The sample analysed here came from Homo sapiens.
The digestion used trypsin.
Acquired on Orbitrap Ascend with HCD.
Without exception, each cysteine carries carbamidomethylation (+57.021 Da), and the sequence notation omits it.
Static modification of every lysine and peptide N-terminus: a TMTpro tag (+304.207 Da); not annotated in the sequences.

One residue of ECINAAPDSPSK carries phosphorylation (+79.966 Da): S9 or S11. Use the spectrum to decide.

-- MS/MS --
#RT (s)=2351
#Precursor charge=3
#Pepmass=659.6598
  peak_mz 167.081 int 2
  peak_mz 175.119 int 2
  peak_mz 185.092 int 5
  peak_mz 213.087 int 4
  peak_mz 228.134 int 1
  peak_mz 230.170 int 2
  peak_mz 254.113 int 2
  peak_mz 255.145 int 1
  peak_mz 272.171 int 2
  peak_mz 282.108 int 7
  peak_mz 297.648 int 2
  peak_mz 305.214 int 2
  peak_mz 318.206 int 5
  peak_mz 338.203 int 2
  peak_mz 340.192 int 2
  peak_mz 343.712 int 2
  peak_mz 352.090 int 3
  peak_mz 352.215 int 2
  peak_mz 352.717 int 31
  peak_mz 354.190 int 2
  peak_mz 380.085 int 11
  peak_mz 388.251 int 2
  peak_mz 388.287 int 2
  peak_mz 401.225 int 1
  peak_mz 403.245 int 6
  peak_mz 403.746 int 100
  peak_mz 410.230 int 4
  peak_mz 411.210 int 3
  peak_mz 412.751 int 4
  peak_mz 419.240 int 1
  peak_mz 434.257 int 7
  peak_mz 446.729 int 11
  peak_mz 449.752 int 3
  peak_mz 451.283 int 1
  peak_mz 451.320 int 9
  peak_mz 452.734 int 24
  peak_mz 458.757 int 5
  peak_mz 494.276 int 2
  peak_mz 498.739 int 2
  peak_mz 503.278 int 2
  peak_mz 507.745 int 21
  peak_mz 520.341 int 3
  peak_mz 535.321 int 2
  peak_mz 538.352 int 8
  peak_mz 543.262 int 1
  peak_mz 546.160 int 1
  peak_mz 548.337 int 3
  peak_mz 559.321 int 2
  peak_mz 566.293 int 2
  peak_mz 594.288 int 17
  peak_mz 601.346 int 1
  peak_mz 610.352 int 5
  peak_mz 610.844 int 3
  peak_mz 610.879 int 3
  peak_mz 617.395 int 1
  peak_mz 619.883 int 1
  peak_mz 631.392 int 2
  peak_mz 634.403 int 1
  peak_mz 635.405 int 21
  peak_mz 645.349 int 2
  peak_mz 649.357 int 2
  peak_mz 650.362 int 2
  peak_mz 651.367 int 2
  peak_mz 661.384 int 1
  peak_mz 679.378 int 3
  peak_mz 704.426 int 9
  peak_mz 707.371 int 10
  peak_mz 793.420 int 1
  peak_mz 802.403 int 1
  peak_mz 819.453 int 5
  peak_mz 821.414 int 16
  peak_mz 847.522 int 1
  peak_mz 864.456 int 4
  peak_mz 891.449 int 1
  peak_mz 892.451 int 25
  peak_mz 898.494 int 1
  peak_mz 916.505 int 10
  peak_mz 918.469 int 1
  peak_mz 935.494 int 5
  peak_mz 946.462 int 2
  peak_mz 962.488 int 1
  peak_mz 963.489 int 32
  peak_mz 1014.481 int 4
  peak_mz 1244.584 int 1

S9 is the site: ECINAAPDS(ph)PSK. Take y3++ at 318.206, y2 at 538.352 and y3 at 635.405: this evidence fits S9 and not S11.

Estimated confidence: 99%
Peak annotations: {"internal PS-H2O": 167.08, "internal PS": 185.09, "internal PD": 213.09, "internal IN": 228.13, "whole tag": 305.21, "y3++": 318.21, "internal S(ph)PS": 352.09, "y4-H3PO4++": 352.72, "internal PDS(ph)": 380.09, "y5-H3PO4++": 410.23, "b1": 434.26, "y1": 451.32, "y6-H3PO4++": 458.76, "y7-H3PO4++": 494.28, "y6-H2O++": 498.74, "y6++": 507.75, "y2-H2O": 520.34, "y2": 538.35, "y7++": 543.26, "a2": 566.29, "b2": 594.29, "y3-H2O": 617.40, "y3": 635.41, "a3": 679.38, "y4-H3PO4": 704.43, "b3": 707.37, "a4": 793.42, "y4": 802.40, "y5-H3PO4": 819.45, "b4": 821.41, "a5": 864.46, "b5": 892.45, "y6-H3PO4": 916.51, "a6": 935.49, "b6-NH3": 946.46, "b6": 963.49, "y6": 1014.48, "b9-H3PO4": 1244.58}